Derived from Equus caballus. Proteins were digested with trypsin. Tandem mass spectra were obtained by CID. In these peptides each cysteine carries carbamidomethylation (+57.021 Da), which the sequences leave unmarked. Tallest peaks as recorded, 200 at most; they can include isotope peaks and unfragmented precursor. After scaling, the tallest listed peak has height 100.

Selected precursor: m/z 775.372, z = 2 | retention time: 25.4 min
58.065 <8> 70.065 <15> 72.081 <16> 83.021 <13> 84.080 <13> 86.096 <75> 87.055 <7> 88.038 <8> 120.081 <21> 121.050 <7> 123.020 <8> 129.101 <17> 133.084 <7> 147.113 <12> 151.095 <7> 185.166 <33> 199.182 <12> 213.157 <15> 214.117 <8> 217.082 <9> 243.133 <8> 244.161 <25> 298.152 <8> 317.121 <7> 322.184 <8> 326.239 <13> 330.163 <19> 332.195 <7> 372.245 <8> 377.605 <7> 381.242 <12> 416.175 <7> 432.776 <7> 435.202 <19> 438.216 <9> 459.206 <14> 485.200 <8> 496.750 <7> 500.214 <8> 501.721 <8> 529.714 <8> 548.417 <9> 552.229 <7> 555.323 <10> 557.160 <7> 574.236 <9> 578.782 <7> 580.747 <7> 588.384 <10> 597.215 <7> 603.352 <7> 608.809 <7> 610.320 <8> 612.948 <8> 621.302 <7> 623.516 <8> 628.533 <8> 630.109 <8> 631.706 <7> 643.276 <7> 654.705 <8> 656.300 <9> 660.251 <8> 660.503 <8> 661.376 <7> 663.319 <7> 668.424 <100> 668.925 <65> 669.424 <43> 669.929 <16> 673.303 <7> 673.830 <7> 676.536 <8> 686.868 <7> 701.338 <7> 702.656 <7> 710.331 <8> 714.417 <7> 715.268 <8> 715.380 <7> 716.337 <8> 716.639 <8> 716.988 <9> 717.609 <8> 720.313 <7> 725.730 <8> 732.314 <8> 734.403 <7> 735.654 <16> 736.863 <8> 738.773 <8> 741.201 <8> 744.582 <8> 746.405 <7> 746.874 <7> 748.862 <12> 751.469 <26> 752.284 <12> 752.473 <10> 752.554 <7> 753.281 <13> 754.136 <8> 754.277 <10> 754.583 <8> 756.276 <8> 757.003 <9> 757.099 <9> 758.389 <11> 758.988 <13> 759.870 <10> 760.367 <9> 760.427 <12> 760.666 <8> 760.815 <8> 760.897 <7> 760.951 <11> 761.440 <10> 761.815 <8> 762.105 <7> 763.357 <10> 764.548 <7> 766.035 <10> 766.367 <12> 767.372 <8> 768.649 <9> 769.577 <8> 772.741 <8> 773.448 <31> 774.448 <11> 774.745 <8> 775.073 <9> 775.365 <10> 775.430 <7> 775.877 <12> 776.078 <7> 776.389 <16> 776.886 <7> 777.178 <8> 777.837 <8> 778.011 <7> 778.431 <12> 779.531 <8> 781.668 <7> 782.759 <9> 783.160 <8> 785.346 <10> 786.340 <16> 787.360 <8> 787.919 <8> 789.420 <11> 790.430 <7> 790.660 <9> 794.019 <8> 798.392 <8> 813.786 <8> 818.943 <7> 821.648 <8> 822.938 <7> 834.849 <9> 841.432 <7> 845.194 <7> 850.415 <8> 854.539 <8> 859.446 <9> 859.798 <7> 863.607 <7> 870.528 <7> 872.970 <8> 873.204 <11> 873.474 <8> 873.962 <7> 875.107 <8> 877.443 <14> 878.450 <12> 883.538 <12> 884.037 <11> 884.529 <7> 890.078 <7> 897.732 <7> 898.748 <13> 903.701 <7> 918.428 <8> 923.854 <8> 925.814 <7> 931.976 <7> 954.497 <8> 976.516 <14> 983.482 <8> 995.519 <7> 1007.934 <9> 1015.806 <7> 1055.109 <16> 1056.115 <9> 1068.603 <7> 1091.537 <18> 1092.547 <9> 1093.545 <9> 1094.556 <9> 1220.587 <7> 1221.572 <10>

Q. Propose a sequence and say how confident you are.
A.
* TDLEDVTDLIEMR (99%)

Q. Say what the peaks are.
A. 72.081 imm. V | 86.096 imm. L/I | 88.038 imm. D | 217.082 b2 | 330.163 b3 | 435.202 y3 | 459.206 b4 | 574.236 b5 | 661.376 y5 | 673.303 b6 | 716.337 y12-NH3++ | 758.389 y6-H2O | 766.367 p-H2O++ | 877.443 y7 | 878.450 y7 isotope | 976.516 y8 | 1091.537 y9 | 1092.547 y9 isotope | 1093.545 y9 2nd isotope | 1094.556 y9 3rd isotope | 1220.587 y10

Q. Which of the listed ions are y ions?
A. y3, y5, y7, y8, y9 and y10.

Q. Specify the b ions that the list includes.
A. b2, b3, b4, b5 and b6.